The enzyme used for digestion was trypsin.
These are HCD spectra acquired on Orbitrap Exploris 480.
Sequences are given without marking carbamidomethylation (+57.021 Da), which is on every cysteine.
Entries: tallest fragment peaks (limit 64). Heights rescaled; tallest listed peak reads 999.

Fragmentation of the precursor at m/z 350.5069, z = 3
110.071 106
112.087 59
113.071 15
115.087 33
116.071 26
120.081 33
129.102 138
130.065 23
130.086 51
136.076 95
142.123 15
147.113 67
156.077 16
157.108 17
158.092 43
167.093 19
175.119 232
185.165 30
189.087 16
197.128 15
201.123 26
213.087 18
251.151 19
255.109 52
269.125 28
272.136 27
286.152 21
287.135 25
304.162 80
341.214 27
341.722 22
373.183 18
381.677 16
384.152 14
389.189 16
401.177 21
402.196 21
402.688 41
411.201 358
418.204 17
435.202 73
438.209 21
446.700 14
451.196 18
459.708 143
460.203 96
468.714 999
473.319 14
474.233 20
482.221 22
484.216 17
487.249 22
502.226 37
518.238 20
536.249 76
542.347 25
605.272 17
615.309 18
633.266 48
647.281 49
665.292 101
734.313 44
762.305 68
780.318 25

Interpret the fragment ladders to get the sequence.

The precursor appears at m/z 350.5069 with charge 3+; its neutral mass is 1048.499 Da.

Reading from the C-terminal end, the y series starts at water plus a proton (19.018):
y1 175.119: +156.101 = R
y2 304.162: +129.043 = E
y3 435.202: +131.040 = M
y4 536.249: +101.047 = T
y5 665.292: +129.043 = E
Taking the last y ion from MH+ leaves 384.21 = a gap, not read here

From these steps alone: [gap 384.21]ETMER.

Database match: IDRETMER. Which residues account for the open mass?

The gap of 384.21 is IDR, calculated 384.212.
The peptide's calculated mass is 1048.497 Da.

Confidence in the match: confident
Explained peaks: y1 (175.119), y2 (304.162), y3 (435.202), y4 (536.249), y5 (665.292), y6²⁺ (411.201), y7²⁺ (468.714), b5 (615.309), y1-H2O (157.108), y1-NH3 (158.092), y2-H2O (286.152), y2-NH3 (287.135), y4-H2O (518.238), y5-H2O (647.281), y6-H2O²⁺ (402.196), y6-NH3²⁺ (402.688), y7-H2O²⁺ (459.708), y7-NH3²⁺ (460.203), a2 (201.123), internal-DR (272.136), internal-DRE (401.177), internal-DRET (502.226), imm. R-NH3 (112.087)